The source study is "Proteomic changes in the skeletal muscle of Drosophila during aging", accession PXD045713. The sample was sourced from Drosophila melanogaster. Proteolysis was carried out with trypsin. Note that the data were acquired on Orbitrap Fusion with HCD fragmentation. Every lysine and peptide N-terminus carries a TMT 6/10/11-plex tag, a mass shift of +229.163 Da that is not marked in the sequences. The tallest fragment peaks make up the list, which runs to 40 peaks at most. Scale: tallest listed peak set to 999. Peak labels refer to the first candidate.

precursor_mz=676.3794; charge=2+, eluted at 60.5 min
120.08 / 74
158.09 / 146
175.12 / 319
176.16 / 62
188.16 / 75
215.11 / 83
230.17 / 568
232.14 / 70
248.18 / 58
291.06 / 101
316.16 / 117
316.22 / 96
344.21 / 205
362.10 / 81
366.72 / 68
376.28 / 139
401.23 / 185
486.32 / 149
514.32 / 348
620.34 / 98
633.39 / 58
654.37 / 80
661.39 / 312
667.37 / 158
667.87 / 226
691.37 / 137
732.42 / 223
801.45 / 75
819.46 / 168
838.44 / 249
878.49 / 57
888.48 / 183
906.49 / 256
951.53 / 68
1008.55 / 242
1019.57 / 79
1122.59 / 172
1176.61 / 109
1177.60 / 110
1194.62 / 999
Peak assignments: {"y1 +R": 175.12, "y2 +G": 232.14, "y6": 620.34, "y7 +A": 691.37, "y8 +F": 838.44, "y9 +L": 951.53, "y10 +G": 1008.55, "b1 +N": 344.21, "b2 +G": 401.23, "b3 +L": 514.32, "b4 +F": 661.39, "b5 +A": 732.42, "b6 +S": 819.46, "b7 +S": 906.49, "b8 +L": 1019.57, "y1-NH3": 158.09, "y2-NH3": 215.11, "y3-NH3": 316.16, "b6-H2O": 801.45, "b7-H2O": 888.48, "a1": 316.22, "a3": 486.32, "a4": 633.39, "a7": 878.49, "prec-H2O(2+)": 667.37, "prec-NH3(2+)": 667.87, "imm(F)": 120.08, "tag ion": 230.17}
Ranked matches:
1. NGLFASSLTGR: 0.99
PTMs: only the fixed ones; Cleavages seen: 10 of 10; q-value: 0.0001; From protein: Lectin30A (lectin-30A, Q6GV01); Residues: 168-178; Protein's organism: Drosophila melanogaster; Measured neutral mass: 1350.744 Da